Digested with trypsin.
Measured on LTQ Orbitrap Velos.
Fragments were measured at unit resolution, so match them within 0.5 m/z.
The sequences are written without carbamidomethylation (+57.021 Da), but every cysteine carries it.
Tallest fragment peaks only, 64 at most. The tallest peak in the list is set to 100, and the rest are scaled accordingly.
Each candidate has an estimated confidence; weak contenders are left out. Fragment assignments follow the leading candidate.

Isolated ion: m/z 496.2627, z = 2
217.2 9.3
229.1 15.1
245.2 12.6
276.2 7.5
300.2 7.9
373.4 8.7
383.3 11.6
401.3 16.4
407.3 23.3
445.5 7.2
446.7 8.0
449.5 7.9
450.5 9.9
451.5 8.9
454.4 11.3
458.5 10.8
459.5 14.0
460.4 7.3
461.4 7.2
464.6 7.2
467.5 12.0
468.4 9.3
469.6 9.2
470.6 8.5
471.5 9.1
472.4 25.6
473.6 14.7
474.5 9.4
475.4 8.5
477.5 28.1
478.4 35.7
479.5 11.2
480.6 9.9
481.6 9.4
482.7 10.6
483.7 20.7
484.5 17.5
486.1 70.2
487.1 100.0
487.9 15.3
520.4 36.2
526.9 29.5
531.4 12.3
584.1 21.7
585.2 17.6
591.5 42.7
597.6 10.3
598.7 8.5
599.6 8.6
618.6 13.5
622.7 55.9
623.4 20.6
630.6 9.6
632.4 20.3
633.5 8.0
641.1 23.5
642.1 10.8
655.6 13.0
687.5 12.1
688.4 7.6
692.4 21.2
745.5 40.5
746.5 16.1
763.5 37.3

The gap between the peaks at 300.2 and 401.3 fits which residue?
Measured gap 101.1 versus residue mass 101.0: a match to threonine (T).

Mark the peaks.
276.2,y2 +TR
407.3,y3 +M
520.4,y4 +L
591.5,y5 +A
692.4,y6 +T
763.5,y7 +A
229.1,b2 +LD
300.2,b3 +A
401.3,b4 +T
383.3,b4-H2O
454.4,b5-H2O
487.1,p-H2O^2

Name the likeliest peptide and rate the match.
LDATALMTR [99%]